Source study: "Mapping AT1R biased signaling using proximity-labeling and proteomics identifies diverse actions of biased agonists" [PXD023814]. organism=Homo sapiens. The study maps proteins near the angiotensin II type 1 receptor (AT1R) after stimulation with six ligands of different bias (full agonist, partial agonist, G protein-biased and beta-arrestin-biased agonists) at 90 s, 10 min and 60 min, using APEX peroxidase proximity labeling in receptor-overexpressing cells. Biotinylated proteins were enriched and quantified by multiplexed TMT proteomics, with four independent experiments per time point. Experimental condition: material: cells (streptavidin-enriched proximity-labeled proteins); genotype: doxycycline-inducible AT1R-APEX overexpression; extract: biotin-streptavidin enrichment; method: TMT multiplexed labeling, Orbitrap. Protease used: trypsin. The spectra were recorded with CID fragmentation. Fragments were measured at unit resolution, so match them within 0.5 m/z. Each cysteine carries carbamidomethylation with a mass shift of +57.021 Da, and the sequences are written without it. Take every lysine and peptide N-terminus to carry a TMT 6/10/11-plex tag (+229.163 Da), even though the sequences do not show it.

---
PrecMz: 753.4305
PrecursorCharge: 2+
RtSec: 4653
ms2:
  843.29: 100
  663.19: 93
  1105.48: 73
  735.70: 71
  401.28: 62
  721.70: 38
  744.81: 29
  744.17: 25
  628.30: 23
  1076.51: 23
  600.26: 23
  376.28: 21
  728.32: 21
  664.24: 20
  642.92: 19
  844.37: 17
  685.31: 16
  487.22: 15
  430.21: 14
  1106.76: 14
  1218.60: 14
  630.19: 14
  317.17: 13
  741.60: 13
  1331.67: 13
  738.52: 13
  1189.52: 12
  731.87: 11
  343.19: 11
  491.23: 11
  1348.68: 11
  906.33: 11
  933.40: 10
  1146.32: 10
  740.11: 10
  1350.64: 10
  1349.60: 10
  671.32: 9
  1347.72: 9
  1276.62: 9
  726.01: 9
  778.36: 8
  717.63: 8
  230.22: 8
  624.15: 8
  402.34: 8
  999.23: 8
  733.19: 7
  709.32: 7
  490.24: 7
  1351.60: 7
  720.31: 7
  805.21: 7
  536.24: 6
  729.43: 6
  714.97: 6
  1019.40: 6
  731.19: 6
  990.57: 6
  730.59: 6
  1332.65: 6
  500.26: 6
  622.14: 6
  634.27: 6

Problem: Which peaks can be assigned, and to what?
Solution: {"y3 +LLR": 401.28, "y5 +FD": 663.19, "y6 +D": 778.36, "y7 +Q": 906.33, "y8 +L": 1019.40, "y9 +G": 1076.51, "y10 +L": 1189.52, "b1 +S": 317.17, "b2 +L": 430.21, "b3 +G": 487.22, "b4 +L": 600.26, "b5 +Q": 728.32, "b6 +D": 843.29, "b7 +F": 990.57, "b8 +D": 1105.48, "b9 +L": 1218.60, "b10 +L": 1331.67, "precursor-H2O²⁺": 744.17, "y5 iso1": 664.24, "b5 iso1": 729.43, "b6 iso1": 844.37, "b10 iso1": 1332.65}

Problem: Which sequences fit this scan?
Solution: SLGLQDFDLLR
Certainty: 99%